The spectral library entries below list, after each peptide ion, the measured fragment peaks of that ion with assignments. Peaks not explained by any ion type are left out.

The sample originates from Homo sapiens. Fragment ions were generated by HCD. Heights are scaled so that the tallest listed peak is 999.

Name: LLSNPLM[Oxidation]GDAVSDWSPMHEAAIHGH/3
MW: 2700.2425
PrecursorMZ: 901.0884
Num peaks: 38
110.071 478 immonium H
156.077 519 y1
159.092 161 immonium W
183.149 427 internal-PL-28
195.088 306 y2-18
199.180 999 a2
202.082 222 internal-SN
211.144 390 internal-PL
213.098 719 y2
227.175 674 b2
296.196 145 b3-18
297.155 119 internal-LSN-18
299.135 113 internal-SNP
314.207 171 b3
315.165 129 internal-LSN
343.161 120 internal-GDAV
350.156 711 y3
358.178 165 internal-PLM[Oxidation]
410.240 165 b4-18
411.220 110 b4-17
463.242 163 y4
508.278 222 b5-17
530.230 132 internal-PLM[Oxidation]GD
534.279 193 y5
550.259 140 y10^2
605.314 196 y6
621.362 112 b6-17
686.810 112 y12^2
734.354 263 y7
871.412 230 y8
958.920 120 y18^2
1000.443 129 y19-64^2
1032.446 138 y19^2
1099.505 428 y10
1105.507 176 y21-64^2
1137.501 214 y21^2
1186.538 180 y11
1574.684 134 y14
Estimated confidence: 85%
Not ruled out: LLSNPLMGDAVSDWSPM[Oxidation]HEAAIHGH, 15%

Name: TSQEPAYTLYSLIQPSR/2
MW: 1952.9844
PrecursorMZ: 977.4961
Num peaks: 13
136.075 100 immonium Y
141.102 84 internal-PA-28
169.097 123 internal-PA
175.118 166 y1
216.097 100 internal-SQ
258.106 186 internal-QE
359.203 999 y3
487.259 158 y4
600.342 209 y5
800.461 655 y7
963.521 626 y8
1177.648 263 y10
1508.794 885 y13
Estimated confidence: 99%

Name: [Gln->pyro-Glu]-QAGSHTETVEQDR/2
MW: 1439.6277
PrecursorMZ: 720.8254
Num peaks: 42
101.072 39 immonium Q
110.072 332 immonium H
158.093 22 y1-17
175.120 384 y1
183.078 17 b2
183.114 19 internal-TV-18
201.124 80 internal-TV
225.099 18 internal-SH
229.119 21 internal-VE
239.116 21 internal-HT
273.121 40 y2-17
290.148 49 y2
418.210 157 y3
436.196 343 a5
446.180 117 b5-18
464.191 399 b5
537.246 70 a6
547.254 194 y4
548.759 158 y9-18^2
557.762 231 y9^2
565.240 215 b6
592.276 17 y10-18^2
601.280 40 y10^2
620.783 20 y11-18^2
629.790 43 y11^2
630.293 49 y11^2 M+1
646.320 112 y5
676.272 78 b7-18
694.281 134 b7
711.820 999 precursor-18^2
747.367 366 y6
777.319 78 b8-18
795.331 68 b8
858.396 54 y7-18
876.410 483 y7
894.400 59 b9
959.450 59 y8-18
977.460 740 y8
1023.446 115 b10
1114.512 51 y9
1248.516 23 b12-18
1266.534 76 b12
Estimated confidence: 99%

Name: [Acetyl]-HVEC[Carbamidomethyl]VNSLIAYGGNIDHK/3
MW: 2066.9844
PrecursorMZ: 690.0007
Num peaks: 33
110.072 284 immonium H
129.102 119 y1-18
136.076 585 immonium Y
147.113 88 y1
253.093 167 internal-DH
266.161 519 y2-18
284.171 611 y2
370.688 72 y7^2
381.188 86 y3-18
399.197 176 y3
425.679 430 b7-18^2
434.684 204 b7^2
452.221 90 y8^2
482.221 120 b8-18^2
512.283 44 y4
568.216 174 b4
665.332 65 y6-18
667.283 368 b5
683.344 221 y6
722.359 182 y7-18
723.348 111 y7-17
740.368 999 y7
781.330 272 b6
850.350 586 b7-18
868.360 691 b7
885.421 134 y8-18
903.430 667 y8
953.449 76 a8
956.453 162 y9-18
963.429 268 b8-18
974.468 839 y9
981.445 720 b8
1087.551 291 y10
Estimated confidence: 99%